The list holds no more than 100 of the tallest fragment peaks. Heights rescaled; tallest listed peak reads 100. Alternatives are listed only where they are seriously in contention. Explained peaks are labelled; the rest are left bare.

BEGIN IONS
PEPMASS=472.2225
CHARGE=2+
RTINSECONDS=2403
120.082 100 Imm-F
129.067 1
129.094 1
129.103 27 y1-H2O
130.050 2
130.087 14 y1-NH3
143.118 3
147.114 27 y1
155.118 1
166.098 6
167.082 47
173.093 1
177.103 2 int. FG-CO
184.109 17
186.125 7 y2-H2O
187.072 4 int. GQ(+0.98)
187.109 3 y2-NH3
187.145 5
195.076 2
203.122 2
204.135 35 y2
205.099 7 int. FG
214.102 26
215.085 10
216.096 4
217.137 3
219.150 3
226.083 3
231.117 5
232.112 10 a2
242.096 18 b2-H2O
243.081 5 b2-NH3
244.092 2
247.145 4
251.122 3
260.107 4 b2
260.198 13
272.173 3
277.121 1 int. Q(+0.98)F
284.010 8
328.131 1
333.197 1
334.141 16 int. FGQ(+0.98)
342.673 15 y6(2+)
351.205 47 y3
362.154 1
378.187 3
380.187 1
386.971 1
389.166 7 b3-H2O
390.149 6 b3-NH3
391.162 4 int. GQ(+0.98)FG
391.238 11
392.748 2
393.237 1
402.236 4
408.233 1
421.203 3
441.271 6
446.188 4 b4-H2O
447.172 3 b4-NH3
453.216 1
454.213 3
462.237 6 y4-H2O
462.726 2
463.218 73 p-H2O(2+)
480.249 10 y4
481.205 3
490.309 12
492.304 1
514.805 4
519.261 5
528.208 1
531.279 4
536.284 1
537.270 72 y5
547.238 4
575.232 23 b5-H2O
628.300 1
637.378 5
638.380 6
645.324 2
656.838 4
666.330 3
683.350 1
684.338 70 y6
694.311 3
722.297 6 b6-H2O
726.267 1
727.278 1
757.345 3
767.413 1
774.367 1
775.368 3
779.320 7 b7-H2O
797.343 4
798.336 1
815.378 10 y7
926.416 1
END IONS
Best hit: QMFGQ(+0.98)FGK 99%
Modified residues: deamidation on Q5
Formula: C43H62N10O12S
Calculated monoisotopic mass: 942.4269 Da
Mass error: +3.7 ppm
Explained intensity: 68%
Cleavages seen: 7 of 7
Neutral mass: 942.430 Da
Order not fixed by the main ion series: none

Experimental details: The origin of the sample is Homo sapiens. The peptides result from digestion with trypsin. Fragmentation was done with HCD.